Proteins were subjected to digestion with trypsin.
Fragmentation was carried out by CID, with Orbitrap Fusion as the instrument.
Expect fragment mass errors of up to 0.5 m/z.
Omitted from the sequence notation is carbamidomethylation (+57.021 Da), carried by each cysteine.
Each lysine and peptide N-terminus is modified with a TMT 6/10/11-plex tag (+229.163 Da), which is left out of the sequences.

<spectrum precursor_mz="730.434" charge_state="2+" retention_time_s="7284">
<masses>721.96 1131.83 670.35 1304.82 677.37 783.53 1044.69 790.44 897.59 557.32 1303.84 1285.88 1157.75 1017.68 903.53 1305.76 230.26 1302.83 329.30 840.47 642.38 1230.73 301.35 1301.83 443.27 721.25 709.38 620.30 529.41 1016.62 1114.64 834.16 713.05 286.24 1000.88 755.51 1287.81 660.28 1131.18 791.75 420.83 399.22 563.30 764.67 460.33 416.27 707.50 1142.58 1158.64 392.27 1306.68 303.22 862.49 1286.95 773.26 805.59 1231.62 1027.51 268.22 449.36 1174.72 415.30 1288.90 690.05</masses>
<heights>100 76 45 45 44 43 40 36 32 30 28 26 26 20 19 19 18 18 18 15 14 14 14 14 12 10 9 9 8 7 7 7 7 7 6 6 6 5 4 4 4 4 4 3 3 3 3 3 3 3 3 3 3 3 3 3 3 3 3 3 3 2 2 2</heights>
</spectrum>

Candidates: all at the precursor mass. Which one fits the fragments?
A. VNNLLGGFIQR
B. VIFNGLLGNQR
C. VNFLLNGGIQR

The answer is A, VNNLLGGFIQR.

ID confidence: firm
Identified fragments: 1131.83 = y10, 670.35 = b4, 677.37 = y6, 783.53 = b5, 1044.69 = b8, 790.44 = y7, 897.59 = b7, 557.32 = b3, 1285.88 = b10, 1157.75 = b9, 1017.68 = y9, 903.53 = y8, 329.30 = b1, 840.47 = b6, 642.38 = a4, 301.35 = a1, 443.27 = b2, 721.25 = prec-H2O++, 620.30 = y5, 529.41 = a3, 1016.62 = a8, 1114.64 = y10-NH3, 286.24 = y2-NH3, 755.51 = a5, 399.22 = y3-NH3, 563.30 = y4, 416.27 = y3, 1158.64 = b9 isotope, 303.22 = y2, 1286.95 = b10 isotope, 1027.51 = b8-NH3, 415.30 = a2